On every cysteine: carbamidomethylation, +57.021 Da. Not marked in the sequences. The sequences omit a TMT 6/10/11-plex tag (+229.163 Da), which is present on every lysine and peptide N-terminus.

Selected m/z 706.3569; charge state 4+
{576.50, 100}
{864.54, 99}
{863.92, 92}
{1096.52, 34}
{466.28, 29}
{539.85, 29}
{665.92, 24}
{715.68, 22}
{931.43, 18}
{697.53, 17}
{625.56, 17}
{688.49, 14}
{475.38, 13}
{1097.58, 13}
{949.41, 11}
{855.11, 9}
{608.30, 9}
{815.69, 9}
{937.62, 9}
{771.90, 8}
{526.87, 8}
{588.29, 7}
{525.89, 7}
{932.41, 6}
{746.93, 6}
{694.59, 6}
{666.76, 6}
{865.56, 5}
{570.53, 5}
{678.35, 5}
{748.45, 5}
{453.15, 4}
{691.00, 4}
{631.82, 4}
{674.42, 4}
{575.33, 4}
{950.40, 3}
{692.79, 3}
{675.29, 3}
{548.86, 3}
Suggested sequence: MQVCNSFPSLVDYFPGTHHK
Conf.: 99%
Modified residues: only the fixed ones; Formula: C122[13C]8H194N30[15N]2O34S2; Theoretical neutral mass: 2821.4086 Da; Bond coverage: 10 of 19; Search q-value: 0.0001; Neutral mass: 2821.398 Da; Specificity: one end was not made by the enzyme
Annotation: 576.50 = y13+++; 863.92 = y13++; 1096.52 = b7; 665.92 = y9++; 715.68 = y10++; 931.43 = b6-H2O; 697.53 = b10++; 625.56 = y14+++; 688.49 = b10-H2O++; 475.38 = b6++; 1097.58 = b7 M+1; 949.41 = b6; 855.11 = y13-H2O++; 608.30 = y8++; 815.69 = y12++; 937.62 = y14++; 771.90 = y11++; 526.87 = y7++; 588.29 = b3; 746.93 = b11++; 748.45 = b4

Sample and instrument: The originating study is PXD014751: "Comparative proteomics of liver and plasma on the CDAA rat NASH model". Sample from Rattus norvegicus. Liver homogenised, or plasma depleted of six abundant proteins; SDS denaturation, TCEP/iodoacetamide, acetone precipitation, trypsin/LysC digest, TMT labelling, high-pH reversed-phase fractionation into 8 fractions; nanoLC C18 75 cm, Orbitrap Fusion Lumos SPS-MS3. Sample conditions: strain: Han Wistar (RjHan:WI); time: 12 weeks on diet; diet: CDAA and CSAA animals mixed in one TMT plex. The proteins underwent trypsin digestion. The mass spectrometer used was Orbitrap Fusion Lumos, with CID as the fragmentation method. Fragments were measured at unit resolution, so match them within 0.5 m/z.